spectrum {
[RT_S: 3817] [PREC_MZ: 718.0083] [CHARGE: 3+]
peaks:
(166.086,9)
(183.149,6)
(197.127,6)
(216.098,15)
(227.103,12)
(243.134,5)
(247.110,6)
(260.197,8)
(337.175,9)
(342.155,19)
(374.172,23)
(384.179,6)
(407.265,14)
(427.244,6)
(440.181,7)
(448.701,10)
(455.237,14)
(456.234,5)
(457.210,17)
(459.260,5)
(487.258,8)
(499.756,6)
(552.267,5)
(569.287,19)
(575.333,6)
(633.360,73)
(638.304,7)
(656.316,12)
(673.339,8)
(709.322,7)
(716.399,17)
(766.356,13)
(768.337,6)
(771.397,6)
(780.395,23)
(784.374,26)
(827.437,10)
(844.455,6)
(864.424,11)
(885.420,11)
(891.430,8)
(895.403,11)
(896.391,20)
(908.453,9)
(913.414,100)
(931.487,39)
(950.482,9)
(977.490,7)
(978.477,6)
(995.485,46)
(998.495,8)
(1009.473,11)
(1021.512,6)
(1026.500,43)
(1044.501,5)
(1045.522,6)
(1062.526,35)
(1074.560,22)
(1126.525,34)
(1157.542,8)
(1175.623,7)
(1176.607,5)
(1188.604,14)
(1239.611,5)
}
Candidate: FGHLNSQEIMSQM[+15.9949]PEFIK
ID confidence: 0.99
PTMs: oxidation on M13
Mass error: -4.6 ppm
Intensity explained: 78%
Cleavages seen: 13 of 17
Source protein: Cationic outer membrane protein OmpH (ompH_1, D8DT44)
Protein positions: 22-39
Taxon: Segatella baroniae
Order not fixed by the main ion series: F1-H3, P14-E15, I17-K18
Peak assignments: 913.414 = b8; 633.360 = y5; 995.485 = y8; 1026.500 = b9; 931.487 = y8-64; 1062.526 = y9-64; 1126.525 = y9; 784.374 = b7; 780.395 = y6; 374.172 = int. EIM; 896.391 = b8-17; 569.287 = b5; 342.155 = b3; 457.210 = b8^2; 716.399 = y6-64; 216.098 = int. SQ; 407.265 = y3; 455.237 = b4; 766.356 = b7-18; 656.316 = b6; 227.103 = int. PE; 885.420 = a8; 1009.473 = b9-17; 895.403 = b8-18; 448.701 = b8-17^2; 908.453 = y7; 487.258 = int. PEFI; 891.430 = y7-17; 1157.542 = b10; 260.197 = y2; 638.304 = b6-18; 427.244 = a4; 384.179 = b7-17^2; 844.455 = y7-64; 243.134 = int. EI; 1239.611 = y10

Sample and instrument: Species: Segatella baroniae B14. Experimental condition: strain: B14; material: cells; medium: M2-B. Protein digestion was performed with trypsin. The measurements used Q Exactive HF as the mass spectrometer and HCD for fragmentation.